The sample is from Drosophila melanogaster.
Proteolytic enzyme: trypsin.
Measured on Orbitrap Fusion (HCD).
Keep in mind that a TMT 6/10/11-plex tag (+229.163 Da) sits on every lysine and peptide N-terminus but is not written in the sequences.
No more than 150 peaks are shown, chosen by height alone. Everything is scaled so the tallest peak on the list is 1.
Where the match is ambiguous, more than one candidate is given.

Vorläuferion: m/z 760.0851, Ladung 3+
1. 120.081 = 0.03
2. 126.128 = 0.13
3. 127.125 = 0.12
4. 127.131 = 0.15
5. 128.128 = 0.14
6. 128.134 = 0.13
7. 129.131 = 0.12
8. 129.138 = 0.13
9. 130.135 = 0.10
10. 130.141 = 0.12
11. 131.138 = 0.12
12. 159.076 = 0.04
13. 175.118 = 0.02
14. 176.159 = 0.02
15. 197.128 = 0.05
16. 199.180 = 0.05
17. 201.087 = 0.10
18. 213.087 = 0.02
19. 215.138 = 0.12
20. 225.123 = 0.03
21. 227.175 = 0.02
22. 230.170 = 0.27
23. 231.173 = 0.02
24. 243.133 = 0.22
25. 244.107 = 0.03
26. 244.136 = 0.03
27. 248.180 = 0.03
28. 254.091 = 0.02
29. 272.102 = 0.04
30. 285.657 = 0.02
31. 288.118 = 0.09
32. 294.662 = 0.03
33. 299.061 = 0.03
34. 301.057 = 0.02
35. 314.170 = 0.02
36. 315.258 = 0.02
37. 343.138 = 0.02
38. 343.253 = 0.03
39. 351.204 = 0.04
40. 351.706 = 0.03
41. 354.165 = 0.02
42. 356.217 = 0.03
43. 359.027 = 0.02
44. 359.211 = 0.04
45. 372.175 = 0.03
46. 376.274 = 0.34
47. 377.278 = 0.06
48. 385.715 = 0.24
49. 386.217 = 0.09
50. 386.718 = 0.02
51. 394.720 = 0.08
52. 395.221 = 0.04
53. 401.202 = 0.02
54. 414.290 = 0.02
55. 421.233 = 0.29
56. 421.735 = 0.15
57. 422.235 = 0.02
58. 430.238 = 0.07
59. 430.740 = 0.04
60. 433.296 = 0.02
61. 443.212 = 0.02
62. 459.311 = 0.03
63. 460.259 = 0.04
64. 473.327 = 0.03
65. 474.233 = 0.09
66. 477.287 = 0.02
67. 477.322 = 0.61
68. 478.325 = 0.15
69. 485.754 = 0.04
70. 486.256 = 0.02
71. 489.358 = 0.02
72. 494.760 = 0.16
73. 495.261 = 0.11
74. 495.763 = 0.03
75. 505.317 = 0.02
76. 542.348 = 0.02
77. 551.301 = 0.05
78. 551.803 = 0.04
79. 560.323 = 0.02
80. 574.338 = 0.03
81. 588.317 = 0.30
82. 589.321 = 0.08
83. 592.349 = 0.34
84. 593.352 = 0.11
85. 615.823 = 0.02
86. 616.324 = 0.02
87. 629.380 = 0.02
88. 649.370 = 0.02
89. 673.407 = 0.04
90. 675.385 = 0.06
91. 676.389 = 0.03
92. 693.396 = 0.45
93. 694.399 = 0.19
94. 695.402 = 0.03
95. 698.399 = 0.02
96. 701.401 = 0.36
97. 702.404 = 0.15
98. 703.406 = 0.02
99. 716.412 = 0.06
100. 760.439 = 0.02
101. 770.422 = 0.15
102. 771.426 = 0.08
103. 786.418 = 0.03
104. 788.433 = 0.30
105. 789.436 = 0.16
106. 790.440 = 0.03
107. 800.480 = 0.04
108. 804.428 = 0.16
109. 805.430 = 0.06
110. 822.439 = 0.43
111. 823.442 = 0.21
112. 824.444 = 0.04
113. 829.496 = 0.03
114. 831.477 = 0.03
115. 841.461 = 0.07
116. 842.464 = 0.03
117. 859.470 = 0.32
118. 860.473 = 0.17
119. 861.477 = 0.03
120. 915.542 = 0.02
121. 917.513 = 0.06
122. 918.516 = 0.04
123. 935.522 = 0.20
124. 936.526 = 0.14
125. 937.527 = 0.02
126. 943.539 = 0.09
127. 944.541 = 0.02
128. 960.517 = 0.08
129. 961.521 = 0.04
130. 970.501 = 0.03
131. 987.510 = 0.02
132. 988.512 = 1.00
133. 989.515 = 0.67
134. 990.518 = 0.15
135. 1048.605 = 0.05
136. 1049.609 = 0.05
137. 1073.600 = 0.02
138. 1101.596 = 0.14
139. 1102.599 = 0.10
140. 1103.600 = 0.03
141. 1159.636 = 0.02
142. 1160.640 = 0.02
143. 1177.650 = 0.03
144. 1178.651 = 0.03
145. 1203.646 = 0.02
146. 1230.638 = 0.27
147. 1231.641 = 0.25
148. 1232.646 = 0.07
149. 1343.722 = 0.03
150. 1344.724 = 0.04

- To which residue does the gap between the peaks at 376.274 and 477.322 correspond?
  Observed 101.048, residue mass 101.048, matched to threonine (T).

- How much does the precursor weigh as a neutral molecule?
  Multiplying (m/z − 1.00728) by 3 gives a neutral mass of 2277.233 Da.

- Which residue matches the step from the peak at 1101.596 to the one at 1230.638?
  Gap 129.042: glutamate (E), residue mass 129.043.

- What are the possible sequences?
  ETQLSAEIELLETDTK
Conf.: 99%

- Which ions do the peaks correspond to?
  y1 at 376.274, y2 at 477.322, y3 at 592.349, y4 at 693.396, y5 at 822.439, y6 at 935.522, y7 at 1048.605, y8 at 1177.650, y15^2 at 960.517, b1 at 359.211, b2 at 460.259, b3 at 588.317, b4 at 701.401, b5 at 788.433, b6 at 859.470, b7 at 988.512, b8 at 1101.596, b9 at 1230.638, b10 at 1343.722, y2-H2O at 459.311, y3-H2O at 574.338, y4-H2O at 675.385, y5-H2O at 804.428, y6-H2O at 917.513, y8-H2O at 1159.636, b5-H2O at 770.422, b6-H2O at 841.461, b7-H2O at 970.501, a3 at 560.323, a4 at 673.407, a5 at 760.439, a6 at 831.477, a8 at 1073.600, internal SA at 159.076, internal LL-CO at 199.180, internal AE at 201.087, internal EI-CO at 215.138, internal EI-H2O at 225.123, internal LL at 227.175, internal EI at 243.133, internal SAE at 288.118, internal AEI at 314.170, internal EIE-H2O at 354.165, internal IEL at 356.217, internal EIE at 372.175, internal LSAE at 401.202, internal AEIE at 443.212, whole tag at 230.170, reporter ion at 126.128, reporter ion at 127.125, reporter ion at 127.131, reporter ion at 128.128, reporter ion at 128.134, reporter ion at 129.131, reporter ion at 129.138, reporter ion at 130.135, reporter ion at 130.141, reporter ion at 131.138, whole tag 13C at 231.173, internal EI 13C at 244.136, y1 13C at 377.278, y2 13C at 478.325, b3 13C at 589.321, y3 13C at 593.352, y4-H2O 13C at 676.389, y4 13C at 694.399, y4 13C2 at 695.402, b4 13C at 702.404, b4 13C2 at 703.406, b5-H2O 13C at 771.426, b5 13C at 789.436, b5 13C2 at 790.440, y5-H2O 13C at 805.430, y5 13C at 823.442, y5 13C2 at 824.444, b6-H2O 13C at 842.464, b6 13C at 860.473, b6 13C2 at 861.477, y6-H2O 13C at 918.516, y6 13C at 936.526, y6 13C2 at 937.527, b7 13C at 989.515, b7 13C2 at 990.518, y7 13C at 1049.609, b8 13C at 1102.599, b8 13C2 at 1103.600, y8-H2O 13C at 1160.640, y8 13C at 1178.651, b9 13C at 1231.641, b9 13C2 at 1232.646, b10 13C at 1344.724

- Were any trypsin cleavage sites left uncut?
  There are none.

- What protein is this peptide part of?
  Adaptor protein complex 2, mu subunit, isoform A (AP-2mu, O62530), residues 365 to 380.

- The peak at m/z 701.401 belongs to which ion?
  Peak m/z 701.401 -> b4: the first 4 residues (ETQL), charge 1+.

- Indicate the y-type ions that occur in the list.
  y1, y2, y3, y4, y5, y6, y7, y8 and y15.